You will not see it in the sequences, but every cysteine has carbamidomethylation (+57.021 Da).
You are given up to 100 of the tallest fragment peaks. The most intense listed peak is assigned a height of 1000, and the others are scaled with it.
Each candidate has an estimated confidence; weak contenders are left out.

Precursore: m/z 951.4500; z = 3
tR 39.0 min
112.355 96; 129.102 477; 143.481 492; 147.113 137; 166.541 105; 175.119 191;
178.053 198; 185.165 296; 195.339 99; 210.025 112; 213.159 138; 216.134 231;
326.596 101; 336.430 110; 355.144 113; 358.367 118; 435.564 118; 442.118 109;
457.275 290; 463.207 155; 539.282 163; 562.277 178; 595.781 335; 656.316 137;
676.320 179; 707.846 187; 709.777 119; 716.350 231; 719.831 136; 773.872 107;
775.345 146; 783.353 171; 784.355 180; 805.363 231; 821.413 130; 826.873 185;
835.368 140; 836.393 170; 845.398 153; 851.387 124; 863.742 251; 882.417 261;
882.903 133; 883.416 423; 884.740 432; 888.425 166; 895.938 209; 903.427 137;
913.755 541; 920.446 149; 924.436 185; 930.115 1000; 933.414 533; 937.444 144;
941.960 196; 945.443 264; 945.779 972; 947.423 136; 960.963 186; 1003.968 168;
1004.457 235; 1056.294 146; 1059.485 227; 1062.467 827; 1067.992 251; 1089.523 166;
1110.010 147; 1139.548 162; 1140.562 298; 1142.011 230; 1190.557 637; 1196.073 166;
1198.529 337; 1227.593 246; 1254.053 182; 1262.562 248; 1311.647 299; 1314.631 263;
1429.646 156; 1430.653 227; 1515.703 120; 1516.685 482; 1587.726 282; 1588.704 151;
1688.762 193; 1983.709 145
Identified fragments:
175.119  y1 +R
463.207  y3 +CQ
562.277  y4 +V
676.320  y5 +N
805.363  y6 +E
933.414  y7 +Q
1062.467  y8 +E
1190.557  y9 +K
595.781  y9 2+
716.350  y11 2+ +QL
773.872  y12 2+ +D
882.903  y13 2+ +W(+31.99)
947.423  y14 2+ +E
1003.968  y15 2+ +L
1067.992  y16 2+ +Q
1198.529  y18 2+ +NM(+15.99)
1262.562  y19 2+ +Q
884.740  y20 3+ +K
913.755  y21 3+ +S
457.275  b4
775.345  b12 2+
895.938  b14 2+ +LK
707.846  y11-NH3 2+
1059.485  y16-NH3 2+
1254.053  y19-NH3 2+
930.115  precursor-CH4SO 3+
945.443  precursor-H2O 3+
945.779  precursor-NH3 3+
Candidate: ISKQNM(+15.99)QLEW(+31.99)DQLKEQENVCQR
Match probability: 90%
Alternative assignments: nothing close
Modified residues: oxidation on M6 and dioxidation on W10
Monoisotopic mass: 2851.3229 Da
Backbone bonds with an ion: 19 of 21
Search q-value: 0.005
Neutral mass: 2851.328 Da
Order taken from the database: N5-M6, C20-Q21

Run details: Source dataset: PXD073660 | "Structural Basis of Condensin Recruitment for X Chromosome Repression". The sample originates from Caenorhabditis elegans. The digesting enzyme was trypsin. Instrument of acquisition: Orbitrap Ascend.